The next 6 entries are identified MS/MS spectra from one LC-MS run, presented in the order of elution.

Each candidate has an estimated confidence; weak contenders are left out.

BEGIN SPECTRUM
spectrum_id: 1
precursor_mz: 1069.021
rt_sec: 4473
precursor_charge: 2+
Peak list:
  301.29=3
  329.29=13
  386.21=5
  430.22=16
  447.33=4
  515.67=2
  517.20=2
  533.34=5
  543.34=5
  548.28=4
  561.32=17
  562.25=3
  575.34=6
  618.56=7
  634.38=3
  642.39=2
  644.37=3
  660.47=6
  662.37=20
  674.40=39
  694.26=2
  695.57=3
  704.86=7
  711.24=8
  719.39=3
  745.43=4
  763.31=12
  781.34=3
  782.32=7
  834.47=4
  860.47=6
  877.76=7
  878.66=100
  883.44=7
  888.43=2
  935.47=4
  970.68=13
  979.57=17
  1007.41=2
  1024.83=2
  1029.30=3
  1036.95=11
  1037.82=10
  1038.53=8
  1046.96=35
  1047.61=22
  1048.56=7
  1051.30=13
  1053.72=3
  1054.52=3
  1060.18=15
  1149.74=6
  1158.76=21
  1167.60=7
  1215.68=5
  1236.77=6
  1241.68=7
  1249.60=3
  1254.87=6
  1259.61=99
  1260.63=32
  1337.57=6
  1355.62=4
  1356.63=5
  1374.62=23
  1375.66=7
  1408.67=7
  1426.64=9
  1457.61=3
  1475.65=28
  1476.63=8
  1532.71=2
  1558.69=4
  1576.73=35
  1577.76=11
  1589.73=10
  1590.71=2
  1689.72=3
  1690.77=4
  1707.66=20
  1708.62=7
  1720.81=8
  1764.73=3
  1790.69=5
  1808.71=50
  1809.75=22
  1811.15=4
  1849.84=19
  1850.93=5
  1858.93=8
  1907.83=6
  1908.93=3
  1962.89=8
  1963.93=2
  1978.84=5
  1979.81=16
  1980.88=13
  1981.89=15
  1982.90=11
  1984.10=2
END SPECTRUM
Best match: [TMT6plex]-VTMTTDTSTSTAYMELR - 99%
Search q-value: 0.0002 | Species: Homo sapiens
Ion assignments:
301.29 → a1
329.29 → b1
430.22 → b2
533.34 → a3
543.34 → b3-H2O
548.28 → y4
561.32 → b3
562.25 → b3 M+1
634.38 → a4
644.37 → b4-H2O
662.37 → b4
694.26 → y5-NH3
711.24 → y5
745.43 → b5-H2O
763.31 → b5
782.32 → y6
860.47 → b6-H2O
878.66 → b6
883.44 → y7
979.57 → b7
1038.53 → a8
1060.18 → precursor-H2O^2
1167.60 → b9
1241.68 → y11-H2O
1259.61 → y11
1260.63 → y11 M+1
1337.57 → b11-H2O
1355.62 → b11
1356.63 → y12-H2O
1374.62 → y12
1375.66 → y12 M+1
1408.67 → b12-H2O
1426.64 → b12
1457.61 → y13-H2O
1475.65 → y13
1476.63 → y13 M+1
1558.69 → y14-H2O
1576.73 → y14
1577.76 → y14 M+1
1589.73 → b13
1590.71 → b13 M+1
1689.72 → y15-H2O
1690.77 → y15-NH3
1707.66 → y15
1708.62 → y15 M+1
1720.81 → b14
1808.71 → y16
1809.75 → y16 M+1
1849.84 → b15
1850.93 → b15 M+1
1962.89 → b16
1963.93 → b16 M+1

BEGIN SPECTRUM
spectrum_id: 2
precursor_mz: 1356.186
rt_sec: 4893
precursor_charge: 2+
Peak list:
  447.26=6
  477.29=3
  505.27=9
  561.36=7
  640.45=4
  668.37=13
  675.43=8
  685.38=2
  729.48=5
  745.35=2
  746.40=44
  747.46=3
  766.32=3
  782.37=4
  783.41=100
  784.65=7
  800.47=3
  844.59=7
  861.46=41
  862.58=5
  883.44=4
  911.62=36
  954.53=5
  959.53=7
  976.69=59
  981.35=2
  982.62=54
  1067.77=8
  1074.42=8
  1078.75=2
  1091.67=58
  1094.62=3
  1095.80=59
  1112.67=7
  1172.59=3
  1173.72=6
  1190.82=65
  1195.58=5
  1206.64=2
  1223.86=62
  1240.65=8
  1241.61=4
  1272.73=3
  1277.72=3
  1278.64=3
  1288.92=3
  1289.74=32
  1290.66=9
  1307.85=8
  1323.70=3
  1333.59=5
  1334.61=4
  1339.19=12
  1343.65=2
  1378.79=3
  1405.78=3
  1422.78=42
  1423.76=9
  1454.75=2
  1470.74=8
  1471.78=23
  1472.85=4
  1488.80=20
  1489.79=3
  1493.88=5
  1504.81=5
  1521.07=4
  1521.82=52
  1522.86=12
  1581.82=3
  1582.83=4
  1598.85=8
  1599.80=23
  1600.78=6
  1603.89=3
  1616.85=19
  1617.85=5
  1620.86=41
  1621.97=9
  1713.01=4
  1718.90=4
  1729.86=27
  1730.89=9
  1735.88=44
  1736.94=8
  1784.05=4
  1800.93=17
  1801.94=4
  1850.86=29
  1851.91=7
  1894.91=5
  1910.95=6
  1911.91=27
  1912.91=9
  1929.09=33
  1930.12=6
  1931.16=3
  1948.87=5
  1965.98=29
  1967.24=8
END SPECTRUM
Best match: [TMT6plex]-QFYDQALQQAVVDDDANNAK[TMT6plex] - 99%
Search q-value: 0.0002 | Species: Homo sapiens
Ion assignments:
447.26 → y2
477.29 → a2
505.27 → b2
561.36 → y3
640.45 → a3
668.37 → b3
675.43 → y4
729.48 → y5-NH3
746.40 → y5
747.46 → y5 M+1
766.32 → b4-NH3
783.41 → b4
844.59 → y6-NH3
861.46 → y6
862.58 → y6 M+1
883.44 → a5
911.62 → b5
954.53 → a6
959.53 → y7-NH3
976.69 → y7
982.62 → b6
1067.77 → a7
1074.42 → y8-NH3
1078.75 → b7-NH3
1091.67 → y8
1095.80 → b7
1172.59 → y9-H2O
1173.72 → y9-NH3
1190.82 → y9
1195.58 → a8
1206.64 → b8-NH3
1223.86 → b8
1272.73 → y10-NH3
1289.74 → y10
1290.66 → y10 M+1
1323.70 → a9
1333.59 → b9-H2O
1343.65 → y11-NH3
1405.78 → b10-NH3
1422.78 → b10
1423.76 → b10 M+1
1470.74 → y12-H2O
1471.78 → y12-NH3
1472.85 → y12-NH3 M+1
1488.80 → y12
1489.79 → y12 M+1
1493.88 → a11
1504.81 → b11-NH3
1521.82 → b11
1522.86 → b11 M+1
1598.85 → y13-H2O
1599.80 → y13-NH3
1600.78 → y13-NH3 M+1
1603.89 → b12-NH3
1616.85 → y13
1617.85 → y13 M+1
1620.86 → b12
1621.97 → b12 M+1
1713.01 → y14-NH3
1718.90 → b13-NH3
1729.86 → y14
1730.89 → y14 M+1
1735.88 → b13
1736.94 → b13 M+1
1784.05 → y15-NH3
1800.93 → y15
1801.94 → y15 M+1
1850.86 → b14
1851.91 → b14 M+1
1910.95 → y16-H2O
1911.91 → y16-NH3
1912.91 → y16-NH3 M+1
1929.09 → y16
1930.12 → y16 M+1
1948.87 → b15-NH3
1965.98 → b15

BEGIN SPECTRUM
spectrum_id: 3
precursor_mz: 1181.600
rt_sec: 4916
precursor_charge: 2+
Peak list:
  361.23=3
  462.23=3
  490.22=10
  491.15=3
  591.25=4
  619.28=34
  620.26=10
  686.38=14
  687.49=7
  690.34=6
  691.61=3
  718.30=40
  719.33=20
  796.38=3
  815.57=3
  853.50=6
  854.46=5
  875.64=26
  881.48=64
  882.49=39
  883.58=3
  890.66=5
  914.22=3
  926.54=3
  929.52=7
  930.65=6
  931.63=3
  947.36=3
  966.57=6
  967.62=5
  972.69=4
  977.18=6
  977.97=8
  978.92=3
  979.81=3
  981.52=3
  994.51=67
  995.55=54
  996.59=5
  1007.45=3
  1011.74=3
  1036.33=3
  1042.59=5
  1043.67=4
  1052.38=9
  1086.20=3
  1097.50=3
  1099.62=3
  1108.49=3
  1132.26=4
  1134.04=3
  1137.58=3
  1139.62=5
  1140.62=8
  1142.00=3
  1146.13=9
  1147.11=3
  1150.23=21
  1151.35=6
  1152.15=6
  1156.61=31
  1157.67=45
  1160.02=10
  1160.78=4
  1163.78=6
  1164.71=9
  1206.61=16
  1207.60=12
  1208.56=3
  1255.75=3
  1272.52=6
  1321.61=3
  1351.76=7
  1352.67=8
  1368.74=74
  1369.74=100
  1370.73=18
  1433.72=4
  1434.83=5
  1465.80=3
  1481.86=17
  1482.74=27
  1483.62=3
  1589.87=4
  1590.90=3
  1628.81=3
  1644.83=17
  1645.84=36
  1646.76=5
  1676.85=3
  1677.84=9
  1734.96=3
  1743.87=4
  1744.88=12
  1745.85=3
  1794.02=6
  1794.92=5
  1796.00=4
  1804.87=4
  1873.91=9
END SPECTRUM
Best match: [TMT6plex]-MEEVYLPDNINEGQVQVR - 99%
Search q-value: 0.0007 | Species: Homo sapiens
Ion assignments:
361.23 → b1
462.23 → a2
490.22 → b2
491.15 → b2 M+1
591.25 → a3
619.28 → b3
620.26 → b3 M+1
686.38 → y6
687.49 → y6 M+1
690.34 → a4
718.30 → b4
719.33 → b4 M+1
815.57 → y7
853.50 → a5
881.48 → b5
882.49 → b5 M+1
929.52 → y8
966.57 → a6
994.51 → b6
995.55 → b6 M+1
1042.59 → y9
1043.67 → y9 M+1
1139.62 → y10-NH3
1156.61 → y10
1206.61 → b8
1207.60 → b8 M+1
1368.74 → y12
1433.72 → b10
1481.86 → y13
1644.83 → y14
1676.85 → b12
1743.87 → y15

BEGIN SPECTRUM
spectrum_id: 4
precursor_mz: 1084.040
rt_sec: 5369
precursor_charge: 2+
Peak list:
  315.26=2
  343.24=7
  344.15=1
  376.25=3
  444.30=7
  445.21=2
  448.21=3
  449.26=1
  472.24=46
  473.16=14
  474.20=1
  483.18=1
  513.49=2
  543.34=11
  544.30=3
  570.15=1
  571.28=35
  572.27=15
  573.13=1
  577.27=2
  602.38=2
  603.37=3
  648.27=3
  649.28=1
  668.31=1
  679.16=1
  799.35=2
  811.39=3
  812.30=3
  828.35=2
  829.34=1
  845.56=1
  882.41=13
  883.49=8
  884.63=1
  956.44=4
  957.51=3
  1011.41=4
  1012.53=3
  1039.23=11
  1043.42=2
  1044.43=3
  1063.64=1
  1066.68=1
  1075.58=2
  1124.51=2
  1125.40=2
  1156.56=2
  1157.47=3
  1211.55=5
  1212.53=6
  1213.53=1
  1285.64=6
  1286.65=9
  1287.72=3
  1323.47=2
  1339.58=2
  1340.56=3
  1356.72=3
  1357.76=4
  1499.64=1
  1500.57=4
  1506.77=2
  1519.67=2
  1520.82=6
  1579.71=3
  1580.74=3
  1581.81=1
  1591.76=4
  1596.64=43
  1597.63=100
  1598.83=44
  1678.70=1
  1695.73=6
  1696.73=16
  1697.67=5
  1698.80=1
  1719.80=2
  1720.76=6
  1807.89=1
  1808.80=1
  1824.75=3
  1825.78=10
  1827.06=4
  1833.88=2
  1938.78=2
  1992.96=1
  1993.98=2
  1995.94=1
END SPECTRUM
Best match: [TMT6plex]-LEVPC[Carbamidomethyl]QSLEAYAELC[Carbamidomethyl]R - 99%
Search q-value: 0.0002 | Species: Homo sapiens
Ion assignments:
315.26 → a1
343.24 → b1
444.30 → a2
448.21 → y3
449.26 → y3 M+1
472.24 → b2
473.16 → b2 M+1
543.34 → a3
571.28 → b3
572.27 → b3 M+1
577.27 → y4
648.27 → y5
649.28 → y5 M+1
811.39 → y6
882.41 → y7
883.49 → y7 M+1
956.44 → b6
1011.41 → y8
1012.53 → y8 M+1
1156.56 → b8
1211.55 → y10
1285.64 → b9
1356.72 → b10
1519.67 → b11
1579.71 → y13-NH3
1580.74 → y13-NH3 M+1
1596.64 → y13
1695.73 → y14
1719.80 → b13
1824.75 → y15
1992.96 → b15
1993.98 → b15 M+1

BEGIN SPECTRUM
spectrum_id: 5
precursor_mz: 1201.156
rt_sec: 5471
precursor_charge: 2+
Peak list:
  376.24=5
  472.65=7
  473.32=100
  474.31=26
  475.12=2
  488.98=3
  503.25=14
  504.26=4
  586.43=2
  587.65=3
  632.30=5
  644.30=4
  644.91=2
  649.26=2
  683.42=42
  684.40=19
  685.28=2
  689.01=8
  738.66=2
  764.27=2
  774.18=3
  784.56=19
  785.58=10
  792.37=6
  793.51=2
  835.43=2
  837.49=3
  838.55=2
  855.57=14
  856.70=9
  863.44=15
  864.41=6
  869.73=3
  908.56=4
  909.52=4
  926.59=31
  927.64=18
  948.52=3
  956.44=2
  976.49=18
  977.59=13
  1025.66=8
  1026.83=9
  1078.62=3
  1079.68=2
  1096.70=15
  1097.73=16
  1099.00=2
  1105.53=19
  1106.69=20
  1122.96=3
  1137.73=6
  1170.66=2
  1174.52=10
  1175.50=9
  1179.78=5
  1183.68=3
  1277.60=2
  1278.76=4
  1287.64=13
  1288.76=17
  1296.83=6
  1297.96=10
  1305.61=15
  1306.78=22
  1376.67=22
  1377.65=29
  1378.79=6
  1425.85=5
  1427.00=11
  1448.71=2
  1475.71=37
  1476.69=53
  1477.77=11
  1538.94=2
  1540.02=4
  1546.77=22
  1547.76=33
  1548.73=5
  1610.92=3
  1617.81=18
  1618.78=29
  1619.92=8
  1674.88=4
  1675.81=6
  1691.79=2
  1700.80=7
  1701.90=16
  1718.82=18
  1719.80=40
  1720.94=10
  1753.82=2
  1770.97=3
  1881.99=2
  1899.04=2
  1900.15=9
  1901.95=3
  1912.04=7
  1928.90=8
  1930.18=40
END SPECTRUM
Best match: [TMT6plex]-GTDEC[Carbamidomethyl]AIESIAVAATPIPK[TMT6plex] - 99%
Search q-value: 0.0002 | Species: Homo sapiens
Ion assignments:
376.24 → y1
473.32 → y2
474.31 → y2 M+1
503.25 → b3
504.26 → b3 M+1
586.43 → y3
632.30 → b4
683.42 → y4
684.40 → y4 M+1
764.27 → a5
784.56 → y5
785.58 → y5 M+1
792.37 → b5
793.51 → b5 M+1
835.43 → a6
837.49 → y6-H2O
855.57 → y6
856.70 → y6 M+1
863.44 → b6
864.41 → b6 M+1
908.56 → y7-H2O
926.59 → y7
927.64 → y7 M+1
948.52 → a7
976.49 → b7
977.59 → b7 M+1
1025.66 → y8
1078.62 → y9-H2O
1096.70 → y9
1105.53 → b8
1174.52 → b9-H2O
1278.76 → y11-H2O
1287.64 → b10-H2O
1296.83 → y11
1305.61 → b10
1376.67 → b11
1425.85 → y12
1475.71 → b12
1538.94 → y13
1546.77 → b13
1617.81 → b14
1700.80 → b15-H2O
1718.82 → b15
1881.99 → y16-NH3
1899.04 → y16
1928.90 → b17

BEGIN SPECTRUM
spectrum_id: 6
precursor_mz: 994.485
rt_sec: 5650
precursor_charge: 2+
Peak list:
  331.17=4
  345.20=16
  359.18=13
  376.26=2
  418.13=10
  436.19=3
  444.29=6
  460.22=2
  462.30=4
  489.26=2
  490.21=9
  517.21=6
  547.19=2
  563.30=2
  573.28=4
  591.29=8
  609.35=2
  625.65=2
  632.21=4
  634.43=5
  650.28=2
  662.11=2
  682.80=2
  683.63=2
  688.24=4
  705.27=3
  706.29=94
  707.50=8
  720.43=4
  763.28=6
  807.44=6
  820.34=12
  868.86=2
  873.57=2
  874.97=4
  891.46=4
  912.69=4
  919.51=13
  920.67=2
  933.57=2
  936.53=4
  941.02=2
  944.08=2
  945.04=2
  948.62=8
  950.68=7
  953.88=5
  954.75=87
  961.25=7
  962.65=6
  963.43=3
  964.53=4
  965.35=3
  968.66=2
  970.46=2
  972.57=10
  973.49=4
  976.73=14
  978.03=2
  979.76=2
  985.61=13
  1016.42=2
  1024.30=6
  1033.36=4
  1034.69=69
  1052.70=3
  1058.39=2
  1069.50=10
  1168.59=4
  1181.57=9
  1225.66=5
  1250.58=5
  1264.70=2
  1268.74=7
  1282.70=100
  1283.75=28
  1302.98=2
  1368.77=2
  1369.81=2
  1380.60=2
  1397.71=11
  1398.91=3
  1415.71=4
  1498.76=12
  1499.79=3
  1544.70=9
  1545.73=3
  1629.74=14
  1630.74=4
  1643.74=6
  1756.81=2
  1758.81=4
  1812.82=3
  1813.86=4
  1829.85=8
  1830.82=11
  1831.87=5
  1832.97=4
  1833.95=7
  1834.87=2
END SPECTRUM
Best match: [TMT6plex]-EMTDGGVDFSFEVIGR - 99%
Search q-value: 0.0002
Ion assignments:
331.17 → a1
345.20 → y3
359.18 → b1
444.29 → y4
462.30 → a2
490.21 → b2
563.30 → a3
591.29 → b3
688.24 → b4-H2O
706.29 → b4
720.43 → y6
763.28 → b5
807.44 → y7
820.34 → b6
891.46 → a7
919.51 → b7
920.67 → b7 M+1
936.53 → y8-H2O
954.75 → y8
985.61 → precursor-H2O^2
1016.42 → b8-H2O
1034.69 → b8
1069.50 → y9
1168.59 → y10
1181.57 → b9
1225.66 → y11
1250.58 → b10-H2O
1264.70 → y12-H2O
1282.70 → y12
1283.75 → y12 M+1
1380.60 → y13-NH3
1397.71 → y13
1415.71 → b11
1498.76 → y14
1499.79 → y14 M+1
1544.70 → b12
1545.73 → b12 M+1
1629.74 → y15
1630.74 → y15 M+1
1643.74 → b13
1756.81 → b14
1813.86 → b15

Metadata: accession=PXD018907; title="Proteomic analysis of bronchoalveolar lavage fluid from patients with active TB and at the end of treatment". Organism of origin: Homo sapiens. Recorded for this sample: material: bronchoalveolar lavage fluid supernatant; mixed groups: active TB pretreatment and end of treatment in one TMT set; extract: albumin and IgG depleted, C18 StageTip fractionated peptides; fraction: fraction 3. The digest was prepared with trypsin. Fragmentation by CID; spectra measured on Orbitrap Fusion Lumos. Expect fragment mass errors of up to 0.5 m/z.